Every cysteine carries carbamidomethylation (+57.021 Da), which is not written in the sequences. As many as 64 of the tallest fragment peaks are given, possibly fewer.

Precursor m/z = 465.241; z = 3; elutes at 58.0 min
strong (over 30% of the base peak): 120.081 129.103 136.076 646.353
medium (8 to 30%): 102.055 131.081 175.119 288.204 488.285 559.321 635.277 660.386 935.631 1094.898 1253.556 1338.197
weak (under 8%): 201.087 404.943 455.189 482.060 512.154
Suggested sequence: KDGNGYISAAELR [99%]
Modifications: none | Theoretical neutral mass: 1392.6997 Da | Observed mass: 1392.701 Da
Peak labels: imm. E at 102.055 | imm. Y at 136.076 | y1 at 175.119 | int AE at 201.087 | y2 at 288.204 | b5-NH3 at 455.189 | y4 at 488.285 | y5 at 559.321 | b6 at 635.277 | y6 at 646.353

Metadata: The sample material stems from Homo sapiens. Proteins bound to the tagged peptide were pulled down from two endometrial cancer cell lines with anti-HA antibody and compared with IgG control pull-downs to find interaction partners. Conditions of this sample: strain: Ishikawa; material: cells; treatment: anti-HA immunoprecipitation. Cleavage enzyme: trypsin. The spectra come from LTQ Orbitrap Elite, and fragmentation was by HCD.